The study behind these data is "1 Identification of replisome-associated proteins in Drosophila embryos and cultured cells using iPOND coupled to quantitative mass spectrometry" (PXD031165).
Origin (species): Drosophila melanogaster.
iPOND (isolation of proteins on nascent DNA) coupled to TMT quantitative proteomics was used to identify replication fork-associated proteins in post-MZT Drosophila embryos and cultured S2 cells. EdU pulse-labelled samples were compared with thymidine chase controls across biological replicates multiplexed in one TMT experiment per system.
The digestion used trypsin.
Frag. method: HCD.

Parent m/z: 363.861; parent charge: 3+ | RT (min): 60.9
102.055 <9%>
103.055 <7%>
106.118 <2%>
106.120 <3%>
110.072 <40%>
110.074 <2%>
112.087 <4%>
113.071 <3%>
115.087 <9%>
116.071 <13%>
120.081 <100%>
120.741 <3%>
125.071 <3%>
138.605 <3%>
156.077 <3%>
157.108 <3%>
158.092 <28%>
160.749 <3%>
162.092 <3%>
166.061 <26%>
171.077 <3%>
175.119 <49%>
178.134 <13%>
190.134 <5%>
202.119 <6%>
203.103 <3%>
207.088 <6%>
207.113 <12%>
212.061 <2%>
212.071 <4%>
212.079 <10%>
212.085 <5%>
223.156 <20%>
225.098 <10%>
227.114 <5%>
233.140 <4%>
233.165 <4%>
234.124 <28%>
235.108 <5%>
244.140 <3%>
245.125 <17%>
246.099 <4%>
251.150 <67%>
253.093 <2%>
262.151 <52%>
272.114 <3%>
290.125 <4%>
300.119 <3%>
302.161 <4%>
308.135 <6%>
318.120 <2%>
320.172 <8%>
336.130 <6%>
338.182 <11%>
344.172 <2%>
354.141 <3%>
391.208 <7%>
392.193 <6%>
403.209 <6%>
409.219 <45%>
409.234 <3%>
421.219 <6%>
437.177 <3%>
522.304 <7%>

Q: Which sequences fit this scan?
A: LHSTELFSR
Conf.: near certain

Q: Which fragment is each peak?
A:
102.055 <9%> [imm. E]
103.055 <7%> [unassigned]
106.118 <2%> [unassigned]
106.120 <3%> [unassigned]
110.072 <40%> [imm. H]
110.074 <2%> [unassigned]
112.087 <4%> [imm. R-NH3]
113.071 <3%> [unassigned]
115.087 <9%> [unassigned]
116.071 <13%> [unassigned]
120.081 <100%> [imm. F]
120.741 <3%> [unassigned]
125.071 <3%> [unassigned]
138.605 <3%> [unassigned]
156.077 <3%> [unassigned]
157.108 <3%> [y1-H2O]
158.092 <28%> [y1-NH3]
160.749 <3%> [unassigned]
162.092 <3%> [unassigned]
166.061 <26%> [unassigned]
171.077 <3%> [unassigned]
175.119 <49%> [y1]
178.134 <13%> [unassigned]
190.134 <5%> [unassigned]
202.119 <6%> [unassigned]
203.103 <3%> [unassigned]
207.088 <6%> [int(HS-H2O)]
207.113 <12%> [int(FS-CO)]
212.061 <2%> [unassigned]
212.071 <4%> [unassigned]
212.079 <10%> [unassigned]
212.085 <5%> [unassigned]
223.156 <20%> [a2]
225.098 <10%> [int(HS)]
227.114 <5%> [unassigned]
233.140 <4%> [b2-H2O]
233.165 <4%> [unassigned]
234.124 <28%> [unassigned]
235.108 <5%> [int(FS)]
244.140 <3%> [y2-H2O]
245.125 <17%> [y2-NH3]
246.099 <4%> [unassigned]
251.150 <67%> [b2]
253.093 <2%> [unassigned]
262.151 <52%> [y2]
272.114 <3%> [unassigned]
290.125 <4%> [unassigned]
300.119 <3%> [unassigned]
302.161 <4%> [unassigned]
308.135 <6%> [unassigned]
318.120 <2%> [unassigned]
320.172 <8%> [b3-H2O]
336.130 <6%> [unassigned]
338.182 <11%> [b3]
344.172 <2%> [unassigned]
354.141 <3%> [unassigned]
391.208 <7%> [y3-H2O]
392.193 <6%> [y3-NH3]
403.209 <6%> [unassigned]
409.219 <45%> [y3]
409.234 <3%> [unassigned]
421.219 <6%> [b4-H2O]
437.177 <3%> [unassigned]
522.304 <7%> [y4]

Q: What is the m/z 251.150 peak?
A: The signal at m/z 251.150 is annotated b2: the first 2 residues (LH), charge 1+.